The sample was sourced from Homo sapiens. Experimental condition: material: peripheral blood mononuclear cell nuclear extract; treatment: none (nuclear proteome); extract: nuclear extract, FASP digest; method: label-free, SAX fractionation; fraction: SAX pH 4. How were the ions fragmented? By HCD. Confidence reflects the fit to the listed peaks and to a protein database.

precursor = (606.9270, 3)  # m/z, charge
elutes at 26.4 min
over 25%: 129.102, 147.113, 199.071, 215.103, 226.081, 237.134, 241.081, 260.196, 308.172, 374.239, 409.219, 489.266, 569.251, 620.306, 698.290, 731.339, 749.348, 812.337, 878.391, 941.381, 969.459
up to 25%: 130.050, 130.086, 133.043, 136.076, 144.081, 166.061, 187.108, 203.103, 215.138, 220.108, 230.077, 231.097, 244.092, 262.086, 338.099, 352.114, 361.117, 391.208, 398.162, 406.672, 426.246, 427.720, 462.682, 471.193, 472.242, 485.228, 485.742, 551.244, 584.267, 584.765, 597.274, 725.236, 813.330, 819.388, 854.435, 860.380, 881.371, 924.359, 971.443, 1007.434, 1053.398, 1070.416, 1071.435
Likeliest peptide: VHATC[Carbamidomethyl]ENEEEMDNLK
Reliability: secure, 99%
Chemical formula: C72H115N21O30S2
Calculated monoisotopic mass: 1817.7560 Da
Matched intensity: 72%
Cleavages seen: 13 of 14
Neutral mass: 1817.759 Da
Peak annotations: y1-H2O+ (129.102), y1-NH3+ (130.086), imm. C(cam) (133.043), y1+ (147.113), internal EN-H2O (226.081), internal DN (230.077), b2+ (237.134), internal EN (244.092), y2+ (260.196), internal TC[Carbamidomethyl] (262.086), b3+ (308.172), internal MDN (361.117), y3+ (374.239), b4-H2O+ (391.208), b7++ (406.672), b4+ (409.219), b8-NH3++ (462.682), b8++ (471.193), y4-NH3+ (472.242), y4+ (489.266), b5-H2O+ (551.244), b5+ (569.251), y5+ (620.306), b6+ (698.290), y6-H2O+ (731.339), y6+ (749.348), b7+ (812.337), y7-H2O+ (860.380), y7+ (878.391), b8-NH3+ (924.359), b8+ (941.381), y8+ (1007.434), b9-NH3+ (1053.398), b9+ (1070.416)